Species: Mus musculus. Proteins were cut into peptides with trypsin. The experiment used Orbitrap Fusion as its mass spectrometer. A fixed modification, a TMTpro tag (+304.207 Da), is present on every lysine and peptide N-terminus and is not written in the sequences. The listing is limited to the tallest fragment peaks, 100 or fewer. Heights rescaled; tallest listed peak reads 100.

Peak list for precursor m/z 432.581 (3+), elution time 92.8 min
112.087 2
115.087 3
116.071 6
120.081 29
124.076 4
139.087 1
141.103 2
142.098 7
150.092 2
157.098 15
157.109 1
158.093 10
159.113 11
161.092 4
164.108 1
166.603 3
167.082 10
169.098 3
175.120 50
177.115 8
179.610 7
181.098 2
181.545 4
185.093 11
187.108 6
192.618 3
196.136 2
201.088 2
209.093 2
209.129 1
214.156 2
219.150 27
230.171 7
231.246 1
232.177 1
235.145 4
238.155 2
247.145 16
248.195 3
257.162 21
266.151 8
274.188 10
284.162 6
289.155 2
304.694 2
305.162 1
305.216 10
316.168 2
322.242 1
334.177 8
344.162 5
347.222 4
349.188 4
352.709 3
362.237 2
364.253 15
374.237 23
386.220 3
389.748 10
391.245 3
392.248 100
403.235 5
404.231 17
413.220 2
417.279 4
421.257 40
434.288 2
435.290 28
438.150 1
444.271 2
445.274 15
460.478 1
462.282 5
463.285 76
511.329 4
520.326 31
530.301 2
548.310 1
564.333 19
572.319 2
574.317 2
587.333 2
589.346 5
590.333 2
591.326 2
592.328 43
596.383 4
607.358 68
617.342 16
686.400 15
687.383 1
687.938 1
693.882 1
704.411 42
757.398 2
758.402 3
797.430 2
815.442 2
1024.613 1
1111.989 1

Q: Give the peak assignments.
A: 112.087 [imm(R-NH3)], 120.081 [imm(F)], 157.098 [int PS-CO], 157.109 [y1-H2O], 158.093 [y1-NH3], 159.113 [int SV-CO], 167.082 [int PS-H2O], 169.098 [int SV-H2O], 175.120 [y1], 185.093 [int PS], 187.108 [int SV], 201.088 [int AE], 219.150 [int VF-CO], 247.145 [int VF], 257.162 [y2-NH3], 266.151 [int PSV-H2O], 274.188 [y2], 284.162 [int PSV], 305.216 [cleaved tag], 316.168 [int SVF-H2O], 334.177 [int SVF], 352.709 [y6^2+], 364.253 [a1], 392.248 [b1], 404.231 [y3-NH3], 421.257 [y3], 435.290 [a2], 445.274 [b2-H2O], 463.285 [b2], 520.326 [y4], 530.301 [int PSVFV], 564.333 [a3], 574.317 [b3-H2O], 589.346 [y5-H2O], 590.333 [y5-NH3], 592.328 [b3], 607.358 [y5], 686.400 [y6-H2O], 687.383 [y6-NH3], 704.411 [y6], 758.402 [b5-H2O], 815.442 [y7-H2O]

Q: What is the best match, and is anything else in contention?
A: SAEPSVFVR
Posterior probability: 0.99